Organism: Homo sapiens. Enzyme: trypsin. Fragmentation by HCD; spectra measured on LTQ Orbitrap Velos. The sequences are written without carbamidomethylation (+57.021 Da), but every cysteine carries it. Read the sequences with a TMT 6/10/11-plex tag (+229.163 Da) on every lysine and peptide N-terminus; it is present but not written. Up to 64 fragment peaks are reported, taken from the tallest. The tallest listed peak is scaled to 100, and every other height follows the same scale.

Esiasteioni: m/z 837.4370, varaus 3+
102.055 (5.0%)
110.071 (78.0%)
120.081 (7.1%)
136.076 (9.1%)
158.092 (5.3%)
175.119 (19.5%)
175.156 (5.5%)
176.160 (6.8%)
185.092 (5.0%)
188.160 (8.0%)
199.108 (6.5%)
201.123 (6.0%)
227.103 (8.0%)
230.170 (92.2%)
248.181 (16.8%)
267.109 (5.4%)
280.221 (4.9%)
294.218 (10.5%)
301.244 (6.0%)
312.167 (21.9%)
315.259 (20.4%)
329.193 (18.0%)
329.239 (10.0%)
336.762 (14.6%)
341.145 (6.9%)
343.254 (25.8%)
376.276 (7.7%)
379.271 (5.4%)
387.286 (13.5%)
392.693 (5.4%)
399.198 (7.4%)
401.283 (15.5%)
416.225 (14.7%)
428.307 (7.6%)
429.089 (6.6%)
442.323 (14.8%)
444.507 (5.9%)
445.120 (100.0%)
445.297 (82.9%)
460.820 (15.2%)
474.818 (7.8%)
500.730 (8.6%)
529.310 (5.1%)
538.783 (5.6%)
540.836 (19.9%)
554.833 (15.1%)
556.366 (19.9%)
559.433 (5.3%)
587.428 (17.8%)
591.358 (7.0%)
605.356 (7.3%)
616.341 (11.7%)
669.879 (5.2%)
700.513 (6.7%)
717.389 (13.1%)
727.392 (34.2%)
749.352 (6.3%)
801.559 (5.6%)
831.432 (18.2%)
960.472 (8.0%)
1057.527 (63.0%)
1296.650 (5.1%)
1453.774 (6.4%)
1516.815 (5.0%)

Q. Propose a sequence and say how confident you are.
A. {"KLTFCTEDPENTSISPGR": "high, 99%"}

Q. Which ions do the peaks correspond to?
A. 175.12 y(1) +R | 329.19 y(3) +PG | 416.23 y(4) +S | 529.31 y(5) +I | 616.34 y(6) +S | 717.39 y(7) +T | 831.43 y(8) +N | 960.47 y(9) +E | 1057.53 y(10) +P | 587.43 b(1) +K | 294.22 b(1)++ | 700.51 b(2) +L | 801.56 b(3) +T | 401.28 b(3)++ | 474.82 b(4)++ +F | 554.83 b(5)++ +C | 605.36 b(6)++ +T | 669.88 b(7)++ +E | 1453.77 b(8) +D | 727.39 b(8)++ | 158.09 y(1)-NH3 | 312.17 y(3)-NH3 | 399.20 y(4)-NH3 | 559.43 a(1) | 341.15 internal PEN | 102.06 immonium E | 120.08 immonium F | 230.17 tag ion

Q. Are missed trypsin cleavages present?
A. Missed after K1; count 1.

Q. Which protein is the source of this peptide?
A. Endothelial lipase (LIPG, Q9Y5X9), residues 459 to 476.

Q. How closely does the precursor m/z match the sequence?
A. The error is +0.1 ppm, given a calculated m/z of 837.4369.